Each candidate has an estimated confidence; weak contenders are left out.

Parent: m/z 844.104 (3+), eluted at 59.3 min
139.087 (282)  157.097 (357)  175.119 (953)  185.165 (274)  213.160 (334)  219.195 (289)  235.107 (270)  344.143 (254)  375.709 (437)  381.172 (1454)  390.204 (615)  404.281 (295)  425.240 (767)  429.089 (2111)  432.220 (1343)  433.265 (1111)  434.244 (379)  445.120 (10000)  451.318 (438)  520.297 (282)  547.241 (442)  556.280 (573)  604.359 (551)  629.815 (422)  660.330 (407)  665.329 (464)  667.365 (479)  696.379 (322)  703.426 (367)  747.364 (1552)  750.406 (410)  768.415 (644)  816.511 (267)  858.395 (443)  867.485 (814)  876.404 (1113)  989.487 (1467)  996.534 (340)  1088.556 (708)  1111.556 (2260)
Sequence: [iTRAQ8plex]-QSFTVEDFALVLESIDQER (99%)
Calculated mass: 2529.2906 Da
Bonds covered: 15 of 18
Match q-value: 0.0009
Neutral mass: 2529.290 Da
Residues whose order the peaks leave open: F8-L10, Q17-E18
Explained peaks:
139.087 (282)[?]  157.097 (357)[?]  175.119 (953)[y_1]  185.165 (274)[internal-LV-CO]  213.160 (334)[internal-LV]  219.195 (289)[?]  235.107 (270)[internal-SF]  344.143 (254)[internal-VED]  375.709 (437)[?]  381.172 (1454)[?]  390.204 (615)[?]  404.281 (295)[?]  425.240 (767)[?]  429.089 (2111)[?]  432.220 (1343)[y_3]  433.265 (1111)[b_1]  434.244 (379)[?]  445.120 (10000)[?]  451.318 (438)[?]  520.297 (282)[b_2]  547.241 (442)[y_4]  556.280 (573)[?]  604.359 (551)[?]  629.815 (422)[?]  660.330 (407)[y_5]  665.329 (464)[?]  667.365 (479)[b_3]  696.379 (322)[?]  703.426 (367)[?]  747.364 (1552)[y_6]  750.406 (410)[b_4-H2O]  768.415 (644)[b_4]  816.511 (267)[?]  858.395 (443)[y_7-H2O]  867.485 (814)[b_5]  876.404 (1113)[y_7]  989.487 (1467)[y_8]  996.534 (340)[b_6]  1088.556 (708)[y_9]  1111.556 (2260)[b_7]

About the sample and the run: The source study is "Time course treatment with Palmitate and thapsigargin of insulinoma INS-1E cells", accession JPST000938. Biological source: Rattus rattus. Conditions of this sample: material: INS-1E insulinoma cells; strain: INS-1E. Proteolysis: trypsin. Spectra from LTQ Orbitrap Velos, fragmentation method HCD.